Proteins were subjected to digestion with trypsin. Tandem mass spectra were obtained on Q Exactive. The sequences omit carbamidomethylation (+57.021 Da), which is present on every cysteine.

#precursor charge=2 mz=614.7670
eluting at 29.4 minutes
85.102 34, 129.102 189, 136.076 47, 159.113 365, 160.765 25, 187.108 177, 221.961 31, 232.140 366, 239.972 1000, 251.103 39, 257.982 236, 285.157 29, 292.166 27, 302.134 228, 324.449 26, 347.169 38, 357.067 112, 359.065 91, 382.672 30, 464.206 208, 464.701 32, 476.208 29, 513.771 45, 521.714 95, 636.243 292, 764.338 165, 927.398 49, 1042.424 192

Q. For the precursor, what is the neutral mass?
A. With 1.00728 as the proton mass, (m/z − 1.00728) × 2 = 1227.519 Da.

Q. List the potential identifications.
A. SVDYKCEN(deam)GR
Match confidence: 0.99
Close rivals: none found

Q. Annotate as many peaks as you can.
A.
ion	m/z
imm Y	136.076
a2	159.113
b2	187.108
y2	232.140
YK internal	292.166
b3	302.134
y3	347.169
y6^2	382.672
y7^2	464.206
y4	476.208
y8^2	521.714
y5	636.243
y6	764.338
y7	927.398
y8	1042.424

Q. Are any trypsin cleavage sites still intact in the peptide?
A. missed=1; after K5.

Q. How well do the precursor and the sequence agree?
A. The error is +0.4 ppm relative to the theoretical m/z of 614.7668.

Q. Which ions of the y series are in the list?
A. y2, y3, y4, y5, y6, y7 and y8.